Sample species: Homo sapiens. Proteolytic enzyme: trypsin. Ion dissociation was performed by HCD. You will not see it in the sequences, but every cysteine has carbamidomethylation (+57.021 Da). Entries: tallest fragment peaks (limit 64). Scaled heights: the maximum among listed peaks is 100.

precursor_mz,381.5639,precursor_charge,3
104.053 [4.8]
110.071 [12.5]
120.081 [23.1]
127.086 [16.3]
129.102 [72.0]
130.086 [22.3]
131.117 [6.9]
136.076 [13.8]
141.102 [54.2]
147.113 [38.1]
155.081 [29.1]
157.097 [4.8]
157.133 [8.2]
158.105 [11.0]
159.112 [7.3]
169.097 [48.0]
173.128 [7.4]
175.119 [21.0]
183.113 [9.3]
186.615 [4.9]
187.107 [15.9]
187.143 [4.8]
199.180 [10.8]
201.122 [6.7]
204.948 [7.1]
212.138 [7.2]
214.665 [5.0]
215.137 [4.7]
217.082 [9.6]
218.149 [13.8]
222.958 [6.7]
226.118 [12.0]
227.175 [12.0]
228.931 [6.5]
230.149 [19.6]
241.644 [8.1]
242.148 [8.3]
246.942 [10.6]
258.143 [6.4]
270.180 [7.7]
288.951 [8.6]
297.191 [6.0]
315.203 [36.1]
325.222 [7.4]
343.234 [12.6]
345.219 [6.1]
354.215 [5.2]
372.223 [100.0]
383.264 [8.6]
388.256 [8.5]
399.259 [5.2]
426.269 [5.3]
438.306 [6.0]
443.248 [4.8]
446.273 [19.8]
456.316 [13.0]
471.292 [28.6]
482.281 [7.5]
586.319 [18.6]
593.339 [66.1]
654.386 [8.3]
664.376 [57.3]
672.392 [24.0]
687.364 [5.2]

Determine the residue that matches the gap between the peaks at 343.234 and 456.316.
The gap equals 113.082 and corresponds to leucine or isoleucine (L/I), which has a residue mass of 113.084.

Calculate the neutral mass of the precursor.
The neutral mass is 1141.670 Da, from (m/z − 1.00728) × 3.

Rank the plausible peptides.
TKLLTDVGPAK 0.99

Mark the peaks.
y1-H2O+: 129.102
y1-NH3+: 130.086
y1+: 147.113
y3++: 158.105
y4++: 186.615
y2-NH3+: 201.122
b2-H2O+: 212.138
y2+: 218.149
internal GPA: 226.118
b2+: 230.149
b5-H2O++: 270.180
y3-H2O+: 297.191
y3+: 315.203
b3-H2O+: 325.222
b3+: 343.234
y4-H2O+: 354.215
y4+: 372.223
b4-H2O+: 438.306
internal LLTD: 443.248
b4+: 456.316
y5+: 471.292
y6+: 586.319
b6-H2O+: 654.386
b6+: 672.392
y7+: 687.364

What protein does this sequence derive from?
Cilia- and flagella-associated protein 52 (CFAP52, Q8N1V2), residues 236 to 246.

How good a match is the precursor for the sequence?
Taking 381.5642 as the calculated m/z, the error equals -0.7 ppm.

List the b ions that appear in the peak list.
b2, b3, b4 and b6.